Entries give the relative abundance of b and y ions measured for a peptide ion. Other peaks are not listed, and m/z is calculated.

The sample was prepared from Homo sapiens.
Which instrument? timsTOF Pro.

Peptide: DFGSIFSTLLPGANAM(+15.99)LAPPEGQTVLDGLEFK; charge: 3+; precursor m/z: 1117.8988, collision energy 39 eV
  (1192.612,47) y23++
  (1136.070,49) y22++
  (1081.556,44) b10
  (1021.556,47) y9
  (968.472,34) b9
  (857.457,72) y16++
  (821.440,27) y7
  (800.914,17) y15++
  (765.396,100) y14++
  (708.356,47) y6
  (667.309,25) b6
  (593.329,72) y5
  (520.240,30) b5
  (294.181,37) y2

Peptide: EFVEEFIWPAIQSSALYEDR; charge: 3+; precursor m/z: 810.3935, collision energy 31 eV
  (1252.617,28) y11
  (1248.594,26) b10
  (1181.580,8) y10
  (1080.504,33) b8
  (1068.496,57) y9
  (940.437,58) y8
  (894.424,33) b7
  (853.405,57) y7
  (781.340,74) b6
  (768.378,100) y13++
  (766.373,52) y6
  (695.336,48) y5
  (675.338,82) y12++
  (634.272,69) b5
  (582.252,64) y4
  (534.751,56) y9++
  (505.229,72) b4
  (419.188,95) y3
  (277.118,94) b2

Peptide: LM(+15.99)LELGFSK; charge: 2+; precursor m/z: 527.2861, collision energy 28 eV
  (940.481,50) y8
  (793.445,100) y7
  (680.361,81) y6
  (616.337,55) b5
  (551.319,87) y5
  (503.253,61) b4
  (438.235,45) y4
  (374.211,83) b3
  (261.127,82) b2

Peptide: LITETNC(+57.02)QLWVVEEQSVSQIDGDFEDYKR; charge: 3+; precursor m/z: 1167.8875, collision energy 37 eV
  (1358.677,8) b11
  (1144.491,17) y9
  (1029.464,47) y8
  (1022.958,83) y17++
  (832.387,54) b7
  (672.356,47) b6
  (558.313,68) b5
  (457.266,100) b4
  (328.223,54) b3